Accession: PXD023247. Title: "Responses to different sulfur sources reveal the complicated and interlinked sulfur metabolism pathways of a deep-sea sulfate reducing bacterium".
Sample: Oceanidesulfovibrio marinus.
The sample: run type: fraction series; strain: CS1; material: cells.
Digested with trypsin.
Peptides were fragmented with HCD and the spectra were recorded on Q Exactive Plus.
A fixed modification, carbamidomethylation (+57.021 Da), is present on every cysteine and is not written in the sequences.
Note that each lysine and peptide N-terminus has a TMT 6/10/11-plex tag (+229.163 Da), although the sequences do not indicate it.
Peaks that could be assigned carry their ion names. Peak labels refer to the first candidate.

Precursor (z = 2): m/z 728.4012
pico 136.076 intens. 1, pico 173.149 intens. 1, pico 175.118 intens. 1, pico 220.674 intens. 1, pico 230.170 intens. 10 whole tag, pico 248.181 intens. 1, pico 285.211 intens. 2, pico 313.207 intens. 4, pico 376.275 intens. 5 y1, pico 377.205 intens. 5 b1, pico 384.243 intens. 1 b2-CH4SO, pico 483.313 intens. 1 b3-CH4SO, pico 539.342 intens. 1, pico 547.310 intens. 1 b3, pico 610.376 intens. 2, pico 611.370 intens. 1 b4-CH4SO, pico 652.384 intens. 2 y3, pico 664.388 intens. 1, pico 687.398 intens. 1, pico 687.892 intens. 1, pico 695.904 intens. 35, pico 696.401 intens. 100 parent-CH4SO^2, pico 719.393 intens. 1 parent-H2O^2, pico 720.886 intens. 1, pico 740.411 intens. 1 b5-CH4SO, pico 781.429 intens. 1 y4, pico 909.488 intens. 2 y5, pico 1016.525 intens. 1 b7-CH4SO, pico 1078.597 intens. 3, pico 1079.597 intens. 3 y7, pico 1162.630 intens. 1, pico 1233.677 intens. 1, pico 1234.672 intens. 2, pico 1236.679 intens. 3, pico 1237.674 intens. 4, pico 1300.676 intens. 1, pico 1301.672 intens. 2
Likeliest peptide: M[Oxidation]AVQEFEK
Estimated probability: 0.90
Modified residues: oxidation on M1
Formula: C59[13C]8H108N12[15N]2O19S
Calculated mass: 1454.7845 Da
Share of listed intensity explained: 66%
Backbone bonds with an ion: 5 of 7
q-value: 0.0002
Neutral mass: 1454.788 Da